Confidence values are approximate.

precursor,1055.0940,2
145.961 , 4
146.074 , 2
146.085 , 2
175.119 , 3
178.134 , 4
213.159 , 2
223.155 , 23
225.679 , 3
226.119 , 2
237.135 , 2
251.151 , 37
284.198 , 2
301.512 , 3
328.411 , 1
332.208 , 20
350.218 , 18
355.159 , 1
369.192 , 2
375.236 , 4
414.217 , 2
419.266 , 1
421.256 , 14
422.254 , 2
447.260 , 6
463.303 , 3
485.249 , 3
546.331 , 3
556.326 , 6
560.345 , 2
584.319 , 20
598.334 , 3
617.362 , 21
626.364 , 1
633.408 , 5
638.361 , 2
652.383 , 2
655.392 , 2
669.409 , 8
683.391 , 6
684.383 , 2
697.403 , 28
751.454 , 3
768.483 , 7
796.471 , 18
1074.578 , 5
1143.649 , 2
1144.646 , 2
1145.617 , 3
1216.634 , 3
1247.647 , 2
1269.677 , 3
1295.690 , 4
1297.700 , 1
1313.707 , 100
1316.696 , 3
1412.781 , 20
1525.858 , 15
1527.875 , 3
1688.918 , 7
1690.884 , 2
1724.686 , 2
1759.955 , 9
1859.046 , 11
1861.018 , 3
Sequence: HLVAYLVPAAGTALDVE[+14.0157]TVR (very likely, 85%)
Molecular formula: C96H157N25O28; Mass error: +5.0 ppm; Intensity explained: 78%; Backbone bonds with an ion: 11 of 19; Neutral mass: 2108.173 Da
What each peak is: y1 175.12, internal-LV 213.16, a2 223.16, b2 251.15, internal-LVA 284.20, b3-H2O 332.21, b3 350.22, y3 375.24, b4 421.26, internal-LVAY 447.26, a5 556.33, b5 584.32, y5 617.36, a6 669.41, b6 697.40, b7 796.47, y10 1074.58, y11 1145.62, y13-H2O 1295.69, y13 1313.71, y14 1412.78, y15 1525.86, y16 1688.92, y17 1759.96

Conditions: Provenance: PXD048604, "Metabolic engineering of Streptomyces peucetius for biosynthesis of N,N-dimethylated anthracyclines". The sample comes from Streptomyces peucetius subsp. caesius. The peptides result from digestion with trypsin. The mass spectrometer used was Q Exactive HF, with HCD as the fragmentation method.